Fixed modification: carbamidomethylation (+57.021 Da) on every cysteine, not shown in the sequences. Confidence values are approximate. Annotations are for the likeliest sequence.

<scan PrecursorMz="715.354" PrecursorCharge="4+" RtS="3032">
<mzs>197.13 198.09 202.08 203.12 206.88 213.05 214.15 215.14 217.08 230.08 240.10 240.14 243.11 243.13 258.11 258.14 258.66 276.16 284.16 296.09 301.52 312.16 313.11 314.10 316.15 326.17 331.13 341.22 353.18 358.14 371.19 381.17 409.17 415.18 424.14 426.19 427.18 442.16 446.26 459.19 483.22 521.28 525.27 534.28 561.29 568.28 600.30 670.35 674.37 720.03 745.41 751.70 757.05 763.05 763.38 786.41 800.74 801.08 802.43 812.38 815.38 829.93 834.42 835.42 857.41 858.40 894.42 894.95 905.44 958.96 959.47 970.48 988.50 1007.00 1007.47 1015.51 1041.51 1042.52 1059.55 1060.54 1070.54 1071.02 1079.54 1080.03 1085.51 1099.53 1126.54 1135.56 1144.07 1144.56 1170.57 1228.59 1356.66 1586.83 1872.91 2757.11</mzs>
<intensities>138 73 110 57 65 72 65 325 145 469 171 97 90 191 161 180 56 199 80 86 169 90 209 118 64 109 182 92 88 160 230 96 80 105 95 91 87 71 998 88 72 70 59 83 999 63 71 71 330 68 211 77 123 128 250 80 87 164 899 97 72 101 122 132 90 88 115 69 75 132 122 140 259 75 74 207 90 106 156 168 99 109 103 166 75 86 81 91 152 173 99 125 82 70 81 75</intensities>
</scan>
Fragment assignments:
| m/z | ion |
|---|---|
| 276.16 | y(2) +EK |
| 446.26 | y(4) +GL |
| 561.29 | y(5) +N[+0.9840] |
| 674.37 | y(6) +I |
| 745.41 | y(7) +A |
| 802.43 | y(8) +G |
| 988.50 | y(9) +W |
| 1059.55 | y(10) +A |
| 829.93 | y(15)^2 |
| 958.96 | y(17)^2 +EE |
| 1015.51 | y(18)^2 +L |
| 1079.54 | y(19)^2 +Q |
| 720.03 | y(19)^3 |
| 1144.07 | y(20)^2 +E |
| 763.05 | y(20)^3 |
| 800.74 | y(21)^3 +L |
| 834.42 | y(22)^3 +T |
| 243.11 | b(3) +GAN |
| 358.14 | b(4) +D |
| 459.19 | b(5) +T |
| 1356.66 | b(25)^2 |
| 258.14 | y(2)-H2O |
| 970.48 | y(9)-H2O |
| 1042.52 | y(10)-NH3 |
| 521.28 | y(10)-H2O^2 |
| 1170.57 | y(11)-H2O |
| 1007.00 | y(18)-NH3^2 |
| 1070.54 | y(19)-H2O^2 |
| 1071.02 | y(19)-NH3^2 |
| 1135.56 | y(20)-NH3^2 |
| 442.16 | b(5)-NH3 |
| 197.13 | internal-TL-H2O |
| 202.08 | internal-ND-CO |
| 215.14 | internal-TL |
| 217.08 | internal-DT |
| 230.08 | internal-ND |
| 240.10 | internal-EQ-H2O |
| 243.13 | internal-LE |
| 258.11 | internal-EQ |
| 313.11 | internal-NDT-H2O |
| 331.13 | internal-NDT |
| 353.18 | internal-LEQ-H2O |
| 371.19 | internal-LEQ |
| 415.18 | internal-N[+0.9840]GLE |
| 801.08 | y(21)^3+i |
| 1060.54 | y(10)+i |
ID: GANDTLEQLEEARDKEAWGAIN[+0.9840]GLEK
Reliability: 0.99
Modifications: deamidation on N22 | Calculated mass: 2857.3730 Da | Matched intensity: 67% | Cleavages seen: 17 of 25 | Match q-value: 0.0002 | Neutral mass: 2857.387 Da

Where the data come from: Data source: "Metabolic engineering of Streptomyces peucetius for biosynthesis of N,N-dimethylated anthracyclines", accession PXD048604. This one is from Streptomyces peucetius subsp. caesius. The proteins underwent trypsin digestion. Instrument: Q Exactive HF; fragmentation: HCD.